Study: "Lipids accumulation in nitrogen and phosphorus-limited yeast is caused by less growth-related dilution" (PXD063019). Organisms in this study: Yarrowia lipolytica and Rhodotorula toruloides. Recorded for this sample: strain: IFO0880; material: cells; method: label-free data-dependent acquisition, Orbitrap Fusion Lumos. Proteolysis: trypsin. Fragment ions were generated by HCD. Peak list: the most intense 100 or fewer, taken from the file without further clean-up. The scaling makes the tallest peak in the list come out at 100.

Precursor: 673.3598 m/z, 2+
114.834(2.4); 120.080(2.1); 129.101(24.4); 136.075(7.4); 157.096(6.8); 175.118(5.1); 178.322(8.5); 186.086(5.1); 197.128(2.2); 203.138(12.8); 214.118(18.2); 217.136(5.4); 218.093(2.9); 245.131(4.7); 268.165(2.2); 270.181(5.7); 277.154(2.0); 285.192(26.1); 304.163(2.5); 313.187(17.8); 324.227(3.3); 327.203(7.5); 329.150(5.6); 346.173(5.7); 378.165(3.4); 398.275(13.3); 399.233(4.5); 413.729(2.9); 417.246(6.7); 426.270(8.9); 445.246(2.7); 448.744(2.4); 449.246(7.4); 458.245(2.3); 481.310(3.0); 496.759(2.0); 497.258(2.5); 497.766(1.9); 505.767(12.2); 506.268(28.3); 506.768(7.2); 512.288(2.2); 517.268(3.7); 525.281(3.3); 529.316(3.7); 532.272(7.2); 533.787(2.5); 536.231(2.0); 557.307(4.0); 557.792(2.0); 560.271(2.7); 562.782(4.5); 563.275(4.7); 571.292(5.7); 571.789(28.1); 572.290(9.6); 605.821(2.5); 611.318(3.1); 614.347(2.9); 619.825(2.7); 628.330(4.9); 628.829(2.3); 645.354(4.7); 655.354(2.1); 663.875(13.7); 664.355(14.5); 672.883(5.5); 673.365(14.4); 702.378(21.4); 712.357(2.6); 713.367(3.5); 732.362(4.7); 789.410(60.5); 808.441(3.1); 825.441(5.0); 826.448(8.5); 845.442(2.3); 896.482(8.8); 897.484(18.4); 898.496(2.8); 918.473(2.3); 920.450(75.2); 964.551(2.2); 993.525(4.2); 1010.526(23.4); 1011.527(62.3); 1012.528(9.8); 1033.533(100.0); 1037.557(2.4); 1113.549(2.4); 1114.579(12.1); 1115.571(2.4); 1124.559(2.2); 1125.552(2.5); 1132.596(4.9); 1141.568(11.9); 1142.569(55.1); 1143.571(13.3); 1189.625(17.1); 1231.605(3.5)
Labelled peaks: 175.118: y1; 304.163: y2; 417.246: y3; 532.272: y4; 645.354: y5; 702.378: y6; 789.410: y7; 920.450: y8; 1033.533: y9; 517.268: y9^2; 1132.596: y10; 1189.625: y11; 157.096: b2; 214.118: b3; 313.187: b4; 426.270: b5; 557.307: b6; 399.233: y3-H2O; 628.330: y5-NH3; 1114.579: y10-H2O; 557.792: y10-H2O^2; 129.101: a2; 285.192: a4; 398.275: a5; 529.316: a6; 664.355: parent-H2O^2; 217.136: int LM-CO; 245.131: int LM; 270.181: int GVL
Potential peptides:
1. GVGVLMSGLDLER [0.99]
Modifications: none; Molecular formula: C57H100N16O19S; Theoretical neutral mass: 1344.7071 Da; Backbone bonds with an ion: 11 of 12; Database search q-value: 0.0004; Stretches of unproven order: G1-V2